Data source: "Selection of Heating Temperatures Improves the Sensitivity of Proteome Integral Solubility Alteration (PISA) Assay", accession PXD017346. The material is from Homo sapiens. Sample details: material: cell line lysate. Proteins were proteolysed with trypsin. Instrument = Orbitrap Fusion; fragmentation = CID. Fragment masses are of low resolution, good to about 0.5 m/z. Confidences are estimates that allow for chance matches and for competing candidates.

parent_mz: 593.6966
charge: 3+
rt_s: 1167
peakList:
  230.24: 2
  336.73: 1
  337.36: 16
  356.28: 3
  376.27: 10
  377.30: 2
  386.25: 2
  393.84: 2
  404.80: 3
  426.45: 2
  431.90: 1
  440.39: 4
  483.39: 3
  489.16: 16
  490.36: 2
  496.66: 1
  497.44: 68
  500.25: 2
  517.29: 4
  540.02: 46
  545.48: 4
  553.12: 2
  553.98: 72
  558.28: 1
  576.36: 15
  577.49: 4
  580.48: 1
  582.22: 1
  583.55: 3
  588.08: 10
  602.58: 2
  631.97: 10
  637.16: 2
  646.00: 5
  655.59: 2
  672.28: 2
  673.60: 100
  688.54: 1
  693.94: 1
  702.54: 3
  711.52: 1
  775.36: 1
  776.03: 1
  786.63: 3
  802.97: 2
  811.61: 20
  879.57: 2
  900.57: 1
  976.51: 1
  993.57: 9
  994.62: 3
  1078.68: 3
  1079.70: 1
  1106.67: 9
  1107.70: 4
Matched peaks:
| m/z | ion |
|---|---|
| 337.36 | y4++ |
| 356.28 | b4++ |
| 376.27 | y1 |
| 377.30 | y1 13C |
| 386.25 | b1 |
| 404.80 | b5++ |
| 440.39 | b6++ |
| 497.44 | b7++ |
| 517.29 | b2 |
| 553.98 | b8++ |
| 576.36 | y3 |
| 577.49 | y3 13C |
| 583.55 | y9++ |
| 588.08 | precursor-H2O+++ |
| 631.97 | y10++ |
| 646.00 | b10++ |
| 655.59 | y4-H2O |
| 673.60 | y4 |
| 702.54 | b11++ |
| 786.63 | y5 |
| 879.57 | b6 |
| 900.57 | y6 |
| 993.57 | b7 |
| 994.62 | b7 13C |
| 1106.67 | b8 |
| 1107.70 | b8 13C |
Peptide: [TMT6plex]-RMPPPANLPSLK[TMT6plex]
Estimated confidence: 99%
Mods: a TMT 6/10/11-plex tag on the N-terminus and a TMT 6/10/11-plex tag on K12 | Molecular formula: C75[13C]8H141N19[15N]2O19S | Calculated mass: 1778.0642 Da | Matched intensity: 75% | Bond coverage: 11 of 11 | Measured neutral mass: 1778.068 Da | Residues the ladder does not order: none